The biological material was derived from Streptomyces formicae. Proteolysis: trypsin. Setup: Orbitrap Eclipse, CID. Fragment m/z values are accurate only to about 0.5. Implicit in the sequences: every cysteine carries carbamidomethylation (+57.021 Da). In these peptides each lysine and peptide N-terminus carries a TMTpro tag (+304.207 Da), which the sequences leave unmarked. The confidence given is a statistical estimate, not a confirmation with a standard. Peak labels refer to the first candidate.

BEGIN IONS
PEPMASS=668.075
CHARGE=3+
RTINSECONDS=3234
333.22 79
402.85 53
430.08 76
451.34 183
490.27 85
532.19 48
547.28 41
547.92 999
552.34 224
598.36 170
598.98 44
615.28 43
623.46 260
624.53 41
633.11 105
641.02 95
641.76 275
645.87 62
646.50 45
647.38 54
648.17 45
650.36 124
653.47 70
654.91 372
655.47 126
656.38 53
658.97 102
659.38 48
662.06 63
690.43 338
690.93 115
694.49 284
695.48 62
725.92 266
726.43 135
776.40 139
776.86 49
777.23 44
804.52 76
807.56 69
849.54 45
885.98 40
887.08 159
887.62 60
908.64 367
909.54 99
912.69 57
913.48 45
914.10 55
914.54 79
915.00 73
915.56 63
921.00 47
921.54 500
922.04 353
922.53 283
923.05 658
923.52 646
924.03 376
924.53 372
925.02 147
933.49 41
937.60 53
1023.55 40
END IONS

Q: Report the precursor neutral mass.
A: With 1.00728 as the proton mass, (m/z − 1.00728) × 3 = 2001.203 Da.

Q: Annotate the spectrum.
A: y1 at 451.34 | b4 2+ at 490.27 | y8 2+ or b5 2+ at 547.92 | y2 at 552.34 | b6 2+ at 598.36 | y3 at 623.46 | y3 isotope at 624.53 | b7 2+ at 654.91 | b8 2+ at 690.43 | y4 at 694.49 | y4 isotope at 695.48 | b9 2+ at 725.92 | b10 2+ at 776.40 | y5 at 807.56 | y6 or b3 at 908.64 | y7 at 1023.55

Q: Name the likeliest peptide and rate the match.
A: GNKADTLAATK (99%)

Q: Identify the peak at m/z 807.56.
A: The peak at m/z 807.56 belongs to y5, i.e. the last 5 residues (LAATK), charge 1+.

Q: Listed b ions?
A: b4, b6, b7, b8, b9 and b10.